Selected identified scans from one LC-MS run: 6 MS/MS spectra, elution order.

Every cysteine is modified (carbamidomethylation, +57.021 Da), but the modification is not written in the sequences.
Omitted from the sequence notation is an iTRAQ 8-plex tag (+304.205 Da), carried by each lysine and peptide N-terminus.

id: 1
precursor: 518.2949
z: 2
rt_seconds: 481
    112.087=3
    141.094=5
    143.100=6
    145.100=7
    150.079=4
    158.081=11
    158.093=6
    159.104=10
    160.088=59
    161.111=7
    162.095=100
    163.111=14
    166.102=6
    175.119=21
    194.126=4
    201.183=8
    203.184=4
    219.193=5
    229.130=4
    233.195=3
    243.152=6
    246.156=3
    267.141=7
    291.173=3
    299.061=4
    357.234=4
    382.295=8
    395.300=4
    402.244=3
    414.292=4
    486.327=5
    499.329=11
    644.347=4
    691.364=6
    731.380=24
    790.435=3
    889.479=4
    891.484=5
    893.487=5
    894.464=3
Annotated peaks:
175.119 y1
246.156 y2
402.244 y4
644.347 y6
691.364 b4
790.435 b5
158.093 y1-NH3
229.130 y2-NH3
112.087 R-NH3 immonium
Interpretation: SNQGVAR (highly likely, 90%)
Chemical formula: C35[13C]7H74N15[15N]O14 | Cleavages seen: 5 of 6 | Species: Homo sapiens | Observed mass: 1034.575 Da

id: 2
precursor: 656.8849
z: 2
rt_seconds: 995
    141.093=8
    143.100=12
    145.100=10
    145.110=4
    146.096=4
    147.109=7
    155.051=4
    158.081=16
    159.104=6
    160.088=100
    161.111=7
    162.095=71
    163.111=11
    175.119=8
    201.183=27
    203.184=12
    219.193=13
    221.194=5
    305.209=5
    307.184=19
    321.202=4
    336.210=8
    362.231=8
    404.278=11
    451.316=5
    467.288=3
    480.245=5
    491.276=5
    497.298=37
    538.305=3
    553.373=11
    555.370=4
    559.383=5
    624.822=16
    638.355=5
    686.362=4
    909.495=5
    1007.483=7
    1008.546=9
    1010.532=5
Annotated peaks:
451.316 y1
909.495 y6
404.278 b1
Interpretation: VGGQESK (highly likely, 90%)
Chemical formula: C42[13C]14H97N15[15N]2O18 | Cleavages seen: 2 of 6 | Species: Homo sapiens | Observed mass: 1311.755 Da

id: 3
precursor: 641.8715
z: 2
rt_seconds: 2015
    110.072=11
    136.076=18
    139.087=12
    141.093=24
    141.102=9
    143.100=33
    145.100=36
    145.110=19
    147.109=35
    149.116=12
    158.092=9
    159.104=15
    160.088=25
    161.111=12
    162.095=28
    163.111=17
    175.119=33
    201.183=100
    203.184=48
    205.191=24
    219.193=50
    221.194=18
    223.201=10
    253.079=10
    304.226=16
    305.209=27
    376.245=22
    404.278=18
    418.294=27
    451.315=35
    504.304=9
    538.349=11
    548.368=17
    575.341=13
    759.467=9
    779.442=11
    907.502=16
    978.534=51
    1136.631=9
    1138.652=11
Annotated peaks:
175.119 y1
779.442 y7
907.502 y8
376.245 b1
504.304 b2
575.341 b3
759.467 b5
158.092 y1-NH3
136.076 Y immonium
Interpretation: AQALAVSYR (almost certain, 99%)
Chemical formula: C50[13C]7H95N16[15N]O16 | Cleavages seen: 5 of 8 | Species: Homo sapiens | Observed mass: 1281.728 Da

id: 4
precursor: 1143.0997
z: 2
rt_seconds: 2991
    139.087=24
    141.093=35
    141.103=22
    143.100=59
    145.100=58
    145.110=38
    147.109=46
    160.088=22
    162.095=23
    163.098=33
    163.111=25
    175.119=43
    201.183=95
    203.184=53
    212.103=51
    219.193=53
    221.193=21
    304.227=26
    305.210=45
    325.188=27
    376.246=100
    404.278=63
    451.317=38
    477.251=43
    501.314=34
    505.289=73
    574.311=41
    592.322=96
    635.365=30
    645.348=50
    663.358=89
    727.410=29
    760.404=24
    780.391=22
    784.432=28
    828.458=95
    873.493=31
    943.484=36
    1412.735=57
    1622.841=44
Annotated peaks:
175.119 y1
501.314 y4
727.410 y6
828.458 y7
943.484 y8
1622.841 y15
376.246 b1
505.289 b2
592.322 b3
663.358 b4
760.404 b5
873.493 b6
574.311 b3-H2O
645.348 b4-H2O
635.365 a4
305.210 whole tag
Interpretation: AESAPLPVSADDTPEVLNR (almost certain, 99%)
Chemical formula: C91[13C]7H161N26[15N]O35 | Cleavages seen: 11 of 18 | Species: Homo sapiens | Observed mass: 2284.185 Da

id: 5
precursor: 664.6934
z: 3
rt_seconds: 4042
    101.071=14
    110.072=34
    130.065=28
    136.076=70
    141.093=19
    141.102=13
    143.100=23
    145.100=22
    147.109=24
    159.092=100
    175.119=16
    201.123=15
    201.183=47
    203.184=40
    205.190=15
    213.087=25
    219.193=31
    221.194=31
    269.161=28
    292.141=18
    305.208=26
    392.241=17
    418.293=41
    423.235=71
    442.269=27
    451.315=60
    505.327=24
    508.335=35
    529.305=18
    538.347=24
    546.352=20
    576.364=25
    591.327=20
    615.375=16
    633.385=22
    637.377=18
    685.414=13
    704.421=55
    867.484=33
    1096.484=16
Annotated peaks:
451.315 y1
538.347 y2
685.414 y3
418.293 b1
546.352 b2
633.385 b3
615.375 b3-H2O
101.071 Q immonium
305.208 whole tag
Interpretation: LQSLFDSPDFSK (highly likely, 90%)
Chemical formula: C77[13C]14H142N20[15N]2O27 | Cleavages seen: 6 of 11 | Species: Homo sapiens | Observed mass: 1991.058 Da

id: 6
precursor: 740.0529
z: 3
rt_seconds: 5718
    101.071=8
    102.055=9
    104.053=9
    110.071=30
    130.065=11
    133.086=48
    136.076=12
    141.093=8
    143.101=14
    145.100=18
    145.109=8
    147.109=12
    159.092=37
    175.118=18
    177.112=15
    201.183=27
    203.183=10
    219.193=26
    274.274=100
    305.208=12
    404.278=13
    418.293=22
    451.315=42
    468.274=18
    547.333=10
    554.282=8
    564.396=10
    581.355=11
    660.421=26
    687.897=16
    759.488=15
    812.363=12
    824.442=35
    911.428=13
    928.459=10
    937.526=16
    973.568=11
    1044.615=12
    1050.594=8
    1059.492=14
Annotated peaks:
175.118 y1
554.282 y4
812.363 y6
911.428 y7
468.274 b1
581.355 b2
824.442 b4
937.526 b5
101.071 Q immonium
102.055 E immonium
110.071 H immonium
136.076 Y immonium
159.092 W immonium
Interpretation: YLQDLLAWVEENQHR (almost certain, 99%)
Chemical formula: C93[13C]7H152N27[15N]O29 | Cleavages seen: 8 of 14 | Species: Homo sapiens | Observed mass: 2217.137 Da

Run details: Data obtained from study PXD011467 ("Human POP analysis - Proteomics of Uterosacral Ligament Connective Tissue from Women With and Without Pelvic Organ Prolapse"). Sample origin: Homo sapiens. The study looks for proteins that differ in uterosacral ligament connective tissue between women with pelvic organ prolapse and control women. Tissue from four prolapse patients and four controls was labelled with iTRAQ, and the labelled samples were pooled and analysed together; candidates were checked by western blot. Conditions of this sample: material: uterosacral ligament connective tissue. Protein cleavage by trypsin. Spectra were acquired on Q Exactive.